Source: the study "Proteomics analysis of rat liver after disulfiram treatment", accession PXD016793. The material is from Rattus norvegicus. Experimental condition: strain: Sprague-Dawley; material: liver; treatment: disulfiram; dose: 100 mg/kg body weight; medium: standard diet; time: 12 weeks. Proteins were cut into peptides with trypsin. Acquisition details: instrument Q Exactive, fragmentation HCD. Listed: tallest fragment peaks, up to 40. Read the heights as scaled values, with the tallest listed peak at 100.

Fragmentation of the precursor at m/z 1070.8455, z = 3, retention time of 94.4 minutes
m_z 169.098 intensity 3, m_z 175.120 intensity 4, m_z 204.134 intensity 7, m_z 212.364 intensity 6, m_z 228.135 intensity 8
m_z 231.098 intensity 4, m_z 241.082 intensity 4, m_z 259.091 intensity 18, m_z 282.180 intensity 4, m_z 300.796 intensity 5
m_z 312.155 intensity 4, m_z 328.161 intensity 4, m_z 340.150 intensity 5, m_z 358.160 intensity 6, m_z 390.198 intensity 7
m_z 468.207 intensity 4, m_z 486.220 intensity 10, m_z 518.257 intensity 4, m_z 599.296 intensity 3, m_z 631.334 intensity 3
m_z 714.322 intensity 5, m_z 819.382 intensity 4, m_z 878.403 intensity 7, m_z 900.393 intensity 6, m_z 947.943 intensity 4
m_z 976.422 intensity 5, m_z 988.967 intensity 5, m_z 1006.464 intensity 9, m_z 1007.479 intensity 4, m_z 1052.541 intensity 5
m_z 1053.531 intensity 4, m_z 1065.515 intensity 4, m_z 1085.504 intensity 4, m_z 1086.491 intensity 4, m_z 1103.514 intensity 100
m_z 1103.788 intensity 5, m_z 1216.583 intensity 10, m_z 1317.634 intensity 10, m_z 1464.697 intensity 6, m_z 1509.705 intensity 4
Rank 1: EEVQITQVHSHEGSGQFTLPGASC[Carbamidomethyl]LQGEGK [highly likely]
Modifications: carbamidomethylation on C24
Calculated monoisotopic mass: 3209.5048 Da
Precursor error: +3.1 ppm
Cleavages seen: 14 of 29
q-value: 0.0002
Protein's organism: Rattus norvegicus
Observed mass: 3209.515 Da
Annotation: y2 204.13; int(VQ) 228.14; a2 231.10; b2-H2O 241.08; b2 259.09; b3-H2O 340.15; b3 358.16; y4 390.20; b4-H2O 468.21; b4 486.22; y5 518.26; b5 599.30; y6 631.33; y8 878.40; b18-H2O 2+ 988.97; y10 1006.46; y11-H2O 1085.50; y11-NH3 1086.49; y11 1103.51; y12 1216.58; y13 1317.63; y14 1464.70